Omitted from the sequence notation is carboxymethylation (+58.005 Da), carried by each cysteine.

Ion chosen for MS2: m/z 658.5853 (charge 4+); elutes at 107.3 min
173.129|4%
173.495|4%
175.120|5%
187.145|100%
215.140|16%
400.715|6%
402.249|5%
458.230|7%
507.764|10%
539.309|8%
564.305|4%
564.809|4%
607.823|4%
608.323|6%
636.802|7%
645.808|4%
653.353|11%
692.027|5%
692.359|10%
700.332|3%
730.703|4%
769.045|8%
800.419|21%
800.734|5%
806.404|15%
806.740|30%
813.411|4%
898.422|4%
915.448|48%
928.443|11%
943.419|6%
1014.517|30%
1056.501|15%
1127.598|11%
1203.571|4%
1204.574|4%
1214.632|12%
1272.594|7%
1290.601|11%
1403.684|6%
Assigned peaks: 175.120 [y1], 402.249 [y3], 539.309 [y4], 653.353 [y5], 800.419 [y6], 400.715 [y6(2+)], 915.448 [y7], 458.230 [y7(2+)], 1014.517 [y8], 507.764 [y8(2+)], 1127.598 [y9], 564.305 [y9(2+)], 1214.632 [y10], 607.823 [y10(2+)], 692.027 [y17(3+)], 806.404 [y20(3+)], 215.140 [b2], 898.422 [y7-17], 187.145 [a2], 564.809 [y9(2+) 13C], 608.323 [y10(2+) 13C], 692.359 [y17(3+) 13C], 806.740 [y20(3+) 13C]
Hits:
#1 TILDDLRAEDQFSLVDFNHNIR (99%)
Mods: none; Monoisotopic mass: 2630.3089 Da; Intensity explained: 78%; Neutral mass: 2630.312 Da

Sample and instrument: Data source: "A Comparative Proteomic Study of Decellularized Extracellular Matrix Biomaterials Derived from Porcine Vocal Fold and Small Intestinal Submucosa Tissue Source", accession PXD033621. The sample originates from Sus scrofa. Sample conditions: material: vocal fold; treatment: decellularized. Digestion protease: trypsin. MS/MS acquired on Orbitrap Fusion.